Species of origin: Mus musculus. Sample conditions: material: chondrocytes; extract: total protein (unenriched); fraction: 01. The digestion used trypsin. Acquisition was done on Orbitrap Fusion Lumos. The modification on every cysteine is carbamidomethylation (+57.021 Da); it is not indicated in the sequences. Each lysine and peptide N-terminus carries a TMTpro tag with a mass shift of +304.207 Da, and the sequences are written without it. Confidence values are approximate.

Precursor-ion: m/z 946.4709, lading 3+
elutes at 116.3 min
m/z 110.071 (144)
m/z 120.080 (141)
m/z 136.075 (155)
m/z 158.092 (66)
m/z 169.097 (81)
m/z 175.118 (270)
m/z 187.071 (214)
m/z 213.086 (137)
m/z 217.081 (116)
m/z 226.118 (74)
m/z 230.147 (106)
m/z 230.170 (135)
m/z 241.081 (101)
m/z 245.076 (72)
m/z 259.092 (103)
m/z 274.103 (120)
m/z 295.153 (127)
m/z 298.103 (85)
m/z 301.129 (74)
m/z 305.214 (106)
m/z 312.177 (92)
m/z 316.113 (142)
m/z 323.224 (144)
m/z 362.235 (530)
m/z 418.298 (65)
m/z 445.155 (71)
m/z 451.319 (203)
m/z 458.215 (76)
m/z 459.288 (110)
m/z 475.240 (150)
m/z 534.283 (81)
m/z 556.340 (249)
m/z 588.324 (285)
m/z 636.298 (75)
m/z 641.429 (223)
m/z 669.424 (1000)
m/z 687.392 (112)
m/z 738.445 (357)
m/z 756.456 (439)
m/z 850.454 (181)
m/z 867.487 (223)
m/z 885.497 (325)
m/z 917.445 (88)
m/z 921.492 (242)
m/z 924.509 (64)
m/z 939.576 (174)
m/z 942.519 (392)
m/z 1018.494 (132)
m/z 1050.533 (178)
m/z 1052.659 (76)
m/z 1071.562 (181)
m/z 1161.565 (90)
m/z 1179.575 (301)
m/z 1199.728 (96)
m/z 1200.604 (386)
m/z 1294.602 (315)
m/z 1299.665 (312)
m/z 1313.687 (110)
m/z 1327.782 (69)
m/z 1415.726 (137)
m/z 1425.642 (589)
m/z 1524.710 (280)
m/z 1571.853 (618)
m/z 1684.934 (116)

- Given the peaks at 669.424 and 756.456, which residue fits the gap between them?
  The two peaks differ by 87.032; this matches serine (S), residue mass 87.032.

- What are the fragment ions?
  y1	175.118
y2	312.177
y3	475.240
y4	588.324
y5	687.392
y6	850.454
y7	921.492
y8	1050.533
y9	1179.575
y10	1294.602
y11	1425.642
y12	1524.710
b1	362.235
b2	459.288
b3	556.340
b4	669.424
b5	756.456
b6	885.497
b7	942.519
b8	1071.562
b9	1200.604
b10	1313.687
y1-NH3	158.092
y2-NH3	295.153
y3-NH3	458.215
y9-H2O	1161.565
b5-H2O	738.445
b6-H2O	867.487
b7-H2O	924.509
a4	641.429
int(EG)	187.071
int(SE)	217.081
int(EE-H2O)	241.081
int(DE)	245.076
int(EE)	259.092
int(SEG)	274.103
int(EGE-H2O)	298.103
int(YH)	301.129
int(EGE)	316.113
int(EGEE)	445.155
imm. H	110.071
imm. Y	136.075
whole tag	305.214

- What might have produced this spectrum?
  GPPLSEGEELVMDEEAYVLYHR
Probability correct: 0.99
Probable second peptide in the scan: KSDLFQEDLYPPTAGPDPALTAEEWLGGR (4+, m/z 946.25): y8 917.445, b3 939.576, y9 1018.494, b4 1052.659, b5 1199.728, y12 1299.665, b6 1327.782, b8 1571.853, b9 1684.934